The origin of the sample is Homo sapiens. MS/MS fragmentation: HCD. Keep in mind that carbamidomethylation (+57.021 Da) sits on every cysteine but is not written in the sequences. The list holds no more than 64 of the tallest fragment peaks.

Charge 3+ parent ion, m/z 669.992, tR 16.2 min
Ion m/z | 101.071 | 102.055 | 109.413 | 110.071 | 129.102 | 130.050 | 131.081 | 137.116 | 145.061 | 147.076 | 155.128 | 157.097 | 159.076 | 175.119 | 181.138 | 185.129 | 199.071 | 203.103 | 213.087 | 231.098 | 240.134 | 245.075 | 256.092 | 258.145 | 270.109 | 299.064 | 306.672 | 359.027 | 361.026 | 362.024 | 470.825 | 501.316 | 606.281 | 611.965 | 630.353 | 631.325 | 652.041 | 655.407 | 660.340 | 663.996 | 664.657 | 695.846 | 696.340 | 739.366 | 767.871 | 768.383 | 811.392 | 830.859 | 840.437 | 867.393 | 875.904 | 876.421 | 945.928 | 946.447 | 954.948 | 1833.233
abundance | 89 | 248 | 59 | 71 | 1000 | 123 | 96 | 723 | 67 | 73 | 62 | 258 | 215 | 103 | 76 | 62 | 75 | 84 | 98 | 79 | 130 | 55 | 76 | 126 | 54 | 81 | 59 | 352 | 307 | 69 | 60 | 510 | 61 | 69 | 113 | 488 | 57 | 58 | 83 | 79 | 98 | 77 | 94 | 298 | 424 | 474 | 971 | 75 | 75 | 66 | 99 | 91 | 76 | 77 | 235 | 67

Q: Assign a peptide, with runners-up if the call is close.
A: VGTESGSESGSSNAKEPKTR
Estimated probability: 99%

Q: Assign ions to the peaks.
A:
102.055 → immonium E
129.102 → a2
131.081 → internal-GT-CO
145.061 → internal-SG
157.097 → b2
159.076 → internal-GT
175.119 → y1
203.103 → internal-TE-CO
213.087 → internal-TE-H2O
231.098 → internal-TE
240.134 → b3-H2O
258.145 → b3
306.672 → y5-H2O(2+)
501.316 → y4
630.353 → y5
631.325 → y12(2+)
663.996 → precursor-H2O(3+)
695.846 → y13(2+)
739.366 → y14(2+)
767.871 → y15(2+)
811.392 → y16(2+)
867.393 → y17-NH3(2+)
875.904 → y17(2+)
945.928 → y19-H2O(2+)
946.447 → y19-NH3(2+)
954.948 → y19(2+)

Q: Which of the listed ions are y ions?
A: y1, y4, y5, y12, y13, y14, y15, y16, y17 and y19.

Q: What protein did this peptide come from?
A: Small ribosomal subunit protein bS1m (MRPS28, Q9Y2Q9), residues 29 to 48.